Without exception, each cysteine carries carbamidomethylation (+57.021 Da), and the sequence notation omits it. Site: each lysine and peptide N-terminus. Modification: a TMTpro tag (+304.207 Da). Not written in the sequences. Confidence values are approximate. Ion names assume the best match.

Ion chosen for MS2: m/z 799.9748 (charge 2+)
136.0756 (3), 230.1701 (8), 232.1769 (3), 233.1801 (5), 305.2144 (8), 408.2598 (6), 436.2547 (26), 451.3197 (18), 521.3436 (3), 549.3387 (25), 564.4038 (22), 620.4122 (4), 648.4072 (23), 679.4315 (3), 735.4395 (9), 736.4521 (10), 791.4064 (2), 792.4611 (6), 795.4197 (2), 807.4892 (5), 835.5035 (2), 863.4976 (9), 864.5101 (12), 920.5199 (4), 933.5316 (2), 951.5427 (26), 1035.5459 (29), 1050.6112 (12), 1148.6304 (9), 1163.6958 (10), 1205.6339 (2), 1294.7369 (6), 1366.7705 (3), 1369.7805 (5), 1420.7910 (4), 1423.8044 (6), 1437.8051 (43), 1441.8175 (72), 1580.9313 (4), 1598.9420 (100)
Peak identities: 451.3197 is y1; 564.4038 is y2; 679.4315 is y3; 736.4521 is y4; 807.4892 is y5; 864.5101 is y6; 951.5427 is y7; 1050.6112 is y8; 1163.6958 is y9; 436.2547 is b1; 549.3387 is b2; 648.4072 is b3; 735.4395 is b4; 792.4611 is b5; 863.4976 is b6; 920.5199 is b7; 1035.5459 is b8; 1148.6304 is b9; 933.5316 is y7-H2O; 408.2598 is a1; 521.3436 is a2; 620.4122 is a3; 835.5035 is a6; 1598.9420 is precursor; 305.2144 is tag ion
Best match: MLVSGAGDIK (confident)
Modified residues: only the fixed ones
Calculated mass: 1597.9359 Da
Precursor mass error: -0.5 ppm
Precursor neutral mass: 1597.935 Da
Stretches of unproven order: none

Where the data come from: Organism of origin: Rattus norvegicus. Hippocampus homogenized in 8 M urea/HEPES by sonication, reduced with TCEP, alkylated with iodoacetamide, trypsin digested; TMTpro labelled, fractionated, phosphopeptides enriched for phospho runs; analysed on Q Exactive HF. The sample: material: hippocampus; time: aged (70 weeks old at start); tmt mix: ethanol gavage and water gavage rats; fraction: 11. Protease for the digest: trypsin. The instrument used was Q Exactive HF.